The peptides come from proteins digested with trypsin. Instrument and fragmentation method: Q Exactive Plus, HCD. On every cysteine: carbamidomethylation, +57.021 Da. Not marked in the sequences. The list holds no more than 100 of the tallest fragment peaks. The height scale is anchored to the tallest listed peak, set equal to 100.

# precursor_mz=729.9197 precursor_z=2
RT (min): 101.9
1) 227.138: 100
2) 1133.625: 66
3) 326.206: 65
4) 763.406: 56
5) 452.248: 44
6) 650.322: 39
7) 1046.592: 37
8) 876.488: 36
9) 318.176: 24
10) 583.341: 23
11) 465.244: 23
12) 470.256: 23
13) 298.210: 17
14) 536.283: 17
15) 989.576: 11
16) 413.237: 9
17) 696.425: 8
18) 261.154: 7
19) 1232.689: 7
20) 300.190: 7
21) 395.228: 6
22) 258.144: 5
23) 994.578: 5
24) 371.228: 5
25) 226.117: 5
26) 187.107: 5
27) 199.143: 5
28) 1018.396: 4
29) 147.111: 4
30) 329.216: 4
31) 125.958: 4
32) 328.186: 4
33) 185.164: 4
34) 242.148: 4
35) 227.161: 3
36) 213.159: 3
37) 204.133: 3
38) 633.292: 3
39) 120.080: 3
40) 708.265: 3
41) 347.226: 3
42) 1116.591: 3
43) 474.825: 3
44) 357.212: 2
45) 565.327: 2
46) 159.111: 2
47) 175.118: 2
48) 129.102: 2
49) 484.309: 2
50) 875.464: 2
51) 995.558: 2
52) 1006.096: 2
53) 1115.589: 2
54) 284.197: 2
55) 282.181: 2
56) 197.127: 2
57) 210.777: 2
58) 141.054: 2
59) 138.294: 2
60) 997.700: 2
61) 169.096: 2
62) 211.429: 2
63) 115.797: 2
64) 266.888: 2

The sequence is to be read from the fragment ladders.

The precursor sits at m/z 729.9197 with charge 2+, so the neutral mass is 1457.825 Da.

Series: y; read from: C-terminus; start: water plus a proton (19.018):
y1 147.111: +128.093 = K
y2 204.133: +57.022 = G
y3 261.154: +57.021 = G
y4 318.176: +57.022 = G
y5 465.244: +147.068 = F
y6 536.283: +71.039 = A
y7 650.322: +114.039 = N
y8 763.406: +113.084 = L/I
y9 876.488: +113.082 = L/I
y10 989.576: +113.088 = L/I
y11 1046.592: +57.016 = G
y12 1133.625: +87.033 = S
y13 1232.689: +99.064 = V
MH+ minus the last y ion: 226.14 = a stretch of undetermined residues

b ladder, starting at 1.007 for a proton, read from the N-terminus:
b ion 227.138: +226.131 = a stretch of undetermined residues
b ion 326.206: +99.068 = V
b ion 413.237: +87.031 = S
b ion 470.256: +57.019 = G
b ion 583.341: +113.085 = L/I
b ion 696.425: +113.084 = L/I
b ion 994.578: +298.153 = a stretch of undetermined residues

These singly charged ions give only part of the sequence: <gap 226.131>VSGLLLNAFGGGK. Read L as L or I.

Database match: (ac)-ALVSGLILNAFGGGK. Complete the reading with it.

Gap 226.131 -> (ac)-AL (226.132)
Whole peptide: calculated 1457.824 Da, measured 1457.825.

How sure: high, 99%
Annotation: F immonium at 120.080, y1-H2O at 129.102, y1 at 147.111, int(LV-CO) at 185.164, y2-NH3 at 187.107, a2 at 199.143, y2 at 204.133, int(LV) at 213.159, b2 at 227.138, int(SGL) at 258.144, y3 at 261.154, int(LVS-H2O) at 282.181, int(GLI) at 284.197, a3 at 298.210, int(LVS) at 300.190, y4 at 318.176, b3 at 326.206, int(LVSG) at 357.212, int(SGLI) at 371.228, b4-H2O at 395.228, b4 at 413.237, b5-H2O at 452.248, y5 at 465.244, b5 at 470.256, y6 at 536.283, b6-H2O at 565.327, b6 at 583.341, y7-NH3 at 633.292, y7 at 650.322, b7 at 696.425, y8 at 763.406, y9 at 876.488, y10 at 989.576, b10 at 994.578, y11 at 1046.592, y12-NH3 at 1116.591, y12 at 1133.625, y13 at 1232.689